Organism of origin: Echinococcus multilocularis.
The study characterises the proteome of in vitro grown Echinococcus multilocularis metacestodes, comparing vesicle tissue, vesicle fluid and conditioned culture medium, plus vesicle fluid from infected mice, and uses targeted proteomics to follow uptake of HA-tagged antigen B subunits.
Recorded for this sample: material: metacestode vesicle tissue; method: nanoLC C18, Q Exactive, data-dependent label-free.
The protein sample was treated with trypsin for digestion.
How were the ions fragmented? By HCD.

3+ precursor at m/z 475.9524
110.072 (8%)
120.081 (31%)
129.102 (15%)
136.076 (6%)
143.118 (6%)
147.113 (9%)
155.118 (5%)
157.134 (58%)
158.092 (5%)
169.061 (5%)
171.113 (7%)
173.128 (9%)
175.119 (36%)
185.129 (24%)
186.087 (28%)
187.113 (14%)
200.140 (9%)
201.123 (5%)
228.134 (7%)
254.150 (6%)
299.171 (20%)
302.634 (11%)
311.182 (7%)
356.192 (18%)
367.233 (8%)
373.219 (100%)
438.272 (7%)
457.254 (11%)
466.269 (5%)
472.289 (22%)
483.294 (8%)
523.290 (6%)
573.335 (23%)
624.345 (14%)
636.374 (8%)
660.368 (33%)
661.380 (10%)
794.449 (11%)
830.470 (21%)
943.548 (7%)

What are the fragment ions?
143.118 -> int. LG-28 | 157.134 -> a(2) | 158.092 -> y(1)-17 | 171.113 -> int. LG | 173.128 -> int. LS-28 | 175.119 -> y(1) | 185.129 -> b(2) | 186.087 -> int. AN | 187.113 -> y(3)^2 | 201.123 -> int. LS | 228.134 -> y(4)-17^2 | 299.171 -> int. LAN | 356.192 -> y(3)-17 | 373.219 -> y(3) | 466.269 -> b(5)-17 | 472.289 -> y(4) | 483.294 -> b(5) | 573.335 -> y(5) | 636.374 -> b(7)-17 | 660.368 -> y(6) | 830.470 -> y(8) | 943.548 -> y(9)

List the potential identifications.
ALANLLGLSTVPTR
Posterior probability: 99%
Next best: none in contention